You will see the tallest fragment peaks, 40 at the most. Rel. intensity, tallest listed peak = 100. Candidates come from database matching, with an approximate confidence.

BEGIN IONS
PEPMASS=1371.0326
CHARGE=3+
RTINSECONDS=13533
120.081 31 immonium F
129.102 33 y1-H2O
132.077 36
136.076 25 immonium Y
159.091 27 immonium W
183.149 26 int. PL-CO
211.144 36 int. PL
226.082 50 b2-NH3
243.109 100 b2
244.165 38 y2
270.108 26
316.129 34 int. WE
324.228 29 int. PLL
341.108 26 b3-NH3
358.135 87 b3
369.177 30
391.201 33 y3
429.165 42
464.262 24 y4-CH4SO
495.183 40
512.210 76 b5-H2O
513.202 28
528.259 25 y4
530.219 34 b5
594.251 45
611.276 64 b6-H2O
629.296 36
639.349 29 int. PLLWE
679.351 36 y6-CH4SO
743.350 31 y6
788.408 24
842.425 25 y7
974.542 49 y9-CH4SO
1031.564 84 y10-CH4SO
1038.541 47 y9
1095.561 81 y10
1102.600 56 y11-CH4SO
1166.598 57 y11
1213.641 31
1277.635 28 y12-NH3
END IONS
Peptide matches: {"NQDATVYVGGLDEKVSEPLLWELFLQAGPVVNTHM[Oxidation]PK": "high"}
Chemical formula: C186H288N46O57S | Calculated monoisotopic mass: 4110.0772 Da | Intensity explained: 80% | From protein: Splicing factor 3B subunit 4 (SF3B4, Q15427) | Residues: 10-46 | Organism: Homo sapiens | Measured neutral mass: 4110.076 Da | Residues the ladder does not order: N1-Q2, A4-T5, V6-Q26, P29-V30, N32-T33, P36-K37

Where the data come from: Source organism: Homo sapiens. Sample details: material: peripheral blood mononuclear cells; treatment: inflammatory stimulation; extract: nuclear proteins; method: Q Exactive LC-MS/MS. Proteolytic enzyme: trypsin. Fragmentation = HCD.